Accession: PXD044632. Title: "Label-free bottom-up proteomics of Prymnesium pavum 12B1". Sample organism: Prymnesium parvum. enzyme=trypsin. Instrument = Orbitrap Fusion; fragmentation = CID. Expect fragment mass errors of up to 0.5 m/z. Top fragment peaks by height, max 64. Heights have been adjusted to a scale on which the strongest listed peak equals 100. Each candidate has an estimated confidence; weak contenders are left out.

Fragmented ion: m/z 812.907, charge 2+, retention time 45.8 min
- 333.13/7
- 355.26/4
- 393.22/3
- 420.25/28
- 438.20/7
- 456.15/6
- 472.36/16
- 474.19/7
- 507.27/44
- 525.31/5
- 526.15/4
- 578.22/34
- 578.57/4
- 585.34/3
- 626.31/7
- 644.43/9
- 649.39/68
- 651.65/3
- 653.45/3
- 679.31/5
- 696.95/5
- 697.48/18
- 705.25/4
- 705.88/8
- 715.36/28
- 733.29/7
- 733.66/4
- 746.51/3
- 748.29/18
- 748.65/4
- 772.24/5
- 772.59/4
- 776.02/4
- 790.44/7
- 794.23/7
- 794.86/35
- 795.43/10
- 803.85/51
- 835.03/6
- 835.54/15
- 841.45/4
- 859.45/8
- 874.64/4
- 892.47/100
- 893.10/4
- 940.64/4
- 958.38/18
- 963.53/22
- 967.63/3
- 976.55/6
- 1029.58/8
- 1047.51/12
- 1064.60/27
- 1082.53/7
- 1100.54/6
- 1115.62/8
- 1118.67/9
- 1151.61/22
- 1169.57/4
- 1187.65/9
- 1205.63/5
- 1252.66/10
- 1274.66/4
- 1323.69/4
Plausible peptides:
1. TLSATSTAGSVAASSGTR (prob. 0.99)
PTMs: none
Intensity explained: 72%
Cleavages seen: 14 of 17
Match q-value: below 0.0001
From protein: Alpha,alpha-trehalose-phosphate synthase (UDP-forming) (AB1Y20_000127, A0AB34K7J9)
Position in protein: 193-210
Organism: Prymnesium parvum
Measured neutral mass: 1623.799 Da
Order not fixed by the main ion series: T1-L2, G16-R18
Labelled peaks: 333.13 (y3); 355.26 (b4-18); 420.25 (y4); 474.19 (b5); 507.27 (y5); 578.22 (y6); 644.43 (b7-18); 649.39 (y7); 705.88 (y16^2+); 715.36 (b8-18); 733.29 (b8); 748.29 (y8); 790.44 (b9); 803.85 (parent-18^2+); 835.54 (y9); 859.45 (b10-18); 892.47 (y10); 963.53 (y11); 976.55 (b11); 1029.58 (b12-18); 1047.51 (b12 or y12-17); 1064.60 (y12); 1100.54 (b13-18); 1118.67 (b13); 1151.61 (y13); 1187.65 (b14-18); 1205.63 (b14); 1252.66 (y14); 1274.66 (b15-18); 1323.69 (y15)